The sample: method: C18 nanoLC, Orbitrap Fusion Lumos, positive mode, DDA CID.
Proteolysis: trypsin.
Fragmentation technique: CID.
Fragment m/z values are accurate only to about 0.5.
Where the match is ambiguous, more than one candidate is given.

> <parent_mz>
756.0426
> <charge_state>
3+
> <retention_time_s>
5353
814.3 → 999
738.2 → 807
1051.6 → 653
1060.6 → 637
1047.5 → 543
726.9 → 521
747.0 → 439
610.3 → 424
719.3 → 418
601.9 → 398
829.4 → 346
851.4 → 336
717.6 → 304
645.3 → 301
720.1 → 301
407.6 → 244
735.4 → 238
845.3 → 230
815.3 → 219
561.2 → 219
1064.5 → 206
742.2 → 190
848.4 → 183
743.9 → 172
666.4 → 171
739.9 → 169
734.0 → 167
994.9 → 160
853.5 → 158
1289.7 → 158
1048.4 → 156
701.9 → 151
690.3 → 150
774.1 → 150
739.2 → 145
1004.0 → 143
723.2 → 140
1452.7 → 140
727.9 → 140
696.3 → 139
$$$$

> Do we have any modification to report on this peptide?
Yes. Reportable: dioxidation on M1.

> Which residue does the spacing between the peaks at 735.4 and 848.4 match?
gap=113.0; residue=leucine or isoleucine (L/I); residue mass=113.1

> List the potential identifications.
M(diox)PIITFIDTPGAYPGVGAEER
How sure: 0.85

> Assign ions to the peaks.
407.6 → y8^2
561.2 → y5
601.9 → y12^2
645.3 → b12^2
726.9 → b13^2
735.4 → b6
814.3 → y8
815.3 → y8 13C
848.4 → b7
853.5 → b16^2
994.9 → y19-NH3^2 or y19-H2O^2
1004.0 → y19^2
1064.5 → b9
1289.7 → b12
1452.7 → b13

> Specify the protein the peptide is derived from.
Acetyl-coenzyme A carboxylase carboxyl transferase subunit alpha (accA, P0ABD6), residues 155 to 175.

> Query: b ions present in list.
b6, b7, b9, b12, b13 and b16.